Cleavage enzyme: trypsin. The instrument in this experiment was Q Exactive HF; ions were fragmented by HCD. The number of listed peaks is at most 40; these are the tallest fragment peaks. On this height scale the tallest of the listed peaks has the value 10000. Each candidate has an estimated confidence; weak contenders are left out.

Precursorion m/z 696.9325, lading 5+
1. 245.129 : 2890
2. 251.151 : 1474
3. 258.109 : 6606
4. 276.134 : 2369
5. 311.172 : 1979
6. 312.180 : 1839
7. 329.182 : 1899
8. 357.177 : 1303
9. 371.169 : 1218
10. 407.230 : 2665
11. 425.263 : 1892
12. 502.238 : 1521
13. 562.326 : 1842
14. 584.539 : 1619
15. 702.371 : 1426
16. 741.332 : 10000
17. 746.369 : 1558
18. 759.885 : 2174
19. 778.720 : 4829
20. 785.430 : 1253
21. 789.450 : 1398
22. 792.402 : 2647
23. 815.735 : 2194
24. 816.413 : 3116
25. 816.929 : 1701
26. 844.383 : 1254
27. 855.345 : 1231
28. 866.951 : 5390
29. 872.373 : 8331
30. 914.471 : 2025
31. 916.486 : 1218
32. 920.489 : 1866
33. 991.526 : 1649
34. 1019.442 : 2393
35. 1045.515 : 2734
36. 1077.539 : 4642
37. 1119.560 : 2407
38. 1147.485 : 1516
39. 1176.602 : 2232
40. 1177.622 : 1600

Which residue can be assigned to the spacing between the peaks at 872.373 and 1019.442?
Peak-to-peak difference 147.069; matches phenylalanine (F), residue mass 147.068.

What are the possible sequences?
1. HLNFNDMFQPFFDMIHQAQQAMNLHLHR: almost certain, 99%

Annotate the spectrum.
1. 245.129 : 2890 int(PF)
2. 251.151 : 1474 b2
3. 258.109 : 6606 unknown
4. 276.134 : 2369 int(FQ)
5. 311.172 : 1979 unknown
6. 312.180 : 1839 y2
7. 329.182 : 1899 unknown
8. 357.177 : 1303 unknown
9. 371.169 : 1218 b6^2
10. 407.230 : 2665 unknown
11. 425.263 : 1892 y3
12. 502.238 : 1521 unknown
13. 562.326 : 1842 y4
14. 584.539 : 1619 unknown
15. 702.371 : 1426 unknown
16. 741.332 : 10000 b6
17. 746.369 : 1558 y18^3
18. 759.885 : 2174 unknown
19. 778.720 : 4829 y19^3
20. 785.430 : 1253 unknown
21. 789.450 : 1398 y6
22. 792.402 : 2647 y13^2
23. 815.735 : 2194 unknown
24. 816.413 : 3116 unknown
25. 816.929 : 1701 unknown
26. 844.383 : 1254 a7
27. 855.345 : 1231 b7-NH3
28. 866.951 : 5390 unknown
29. 872.373 : 8331 b7
30. 914.471 : 2025 y15^2
31. 916.486 : 1218 unknown
32. 920.489 : 1866 y7
33. 991.526 : 1649 y8
34. 1019.442 : 2393 b8
35. 1045.515 : 2734 y17^2
36. 1077.539 : 4642 unknown
37. 1119.560 : 2407 unknown
38. 1147.485 : 1516 unknown
39. 1176.602 : 2232 unknown
40. 1177.622 : 1600 unknown

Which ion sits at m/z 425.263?
The peak at m/z 425.263 belongs to y3, i.e. the last 3 residues (LHR), charge 1+.

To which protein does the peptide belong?
Clusterin (CLU, Q29482), residues 237 to 264.